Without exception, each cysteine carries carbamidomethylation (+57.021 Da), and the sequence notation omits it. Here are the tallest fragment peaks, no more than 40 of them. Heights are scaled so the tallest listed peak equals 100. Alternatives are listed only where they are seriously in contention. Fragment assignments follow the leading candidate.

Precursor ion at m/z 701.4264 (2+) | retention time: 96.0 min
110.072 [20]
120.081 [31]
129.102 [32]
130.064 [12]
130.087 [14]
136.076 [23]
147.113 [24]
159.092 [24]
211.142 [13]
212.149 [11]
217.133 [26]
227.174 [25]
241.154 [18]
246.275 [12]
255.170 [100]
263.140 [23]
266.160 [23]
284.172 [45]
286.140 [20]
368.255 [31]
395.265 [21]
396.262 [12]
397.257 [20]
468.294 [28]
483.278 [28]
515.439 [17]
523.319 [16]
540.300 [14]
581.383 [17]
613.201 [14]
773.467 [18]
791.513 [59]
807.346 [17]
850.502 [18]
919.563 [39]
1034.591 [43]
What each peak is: 255.17 is b2+, 791.51 is y7+, 284.17 is y2+, 1034.59 is y10+, 919.56 is y9+, 129.10 is y1-H2O+, 368.26 is b3+, 483.28 is b4+, 468.29 is y4+, 227.17 is a2+, 147.11 is y1+, 266.16 is y2-H2O+, 395.27 is APLI internal, 397.26 is y3+, 286.14 is LDG internal, 110.07 is imm(H), 581.38 is y5+, 540.30 is b5+, 130.09 is y1-NH3+, 211.14 is PL internal, 396.26 is y7++
Candidates, best first: {"[Formyl]-LLLDGAPLIAIHK": "90%"}
Modified residues: formylation on the N-terminus
Molecular formula: C66H112N16O17
Explained intensity: 69%
Backbone bonds with an ion: 10 of 12
Protein's organism: Homo sapiens
Neutral mass: 1400.838 Da
Order not shown by the fragments: L1-L2, P7-L8

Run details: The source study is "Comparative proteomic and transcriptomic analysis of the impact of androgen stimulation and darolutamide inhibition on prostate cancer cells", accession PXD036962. The material is from Homo sapiens. The sample: strain: VCaP; material: prostate cancer cell line. Digestion: trypsin. The fragmentation method was HCD, and the measurements were made on Q Exactive Plus.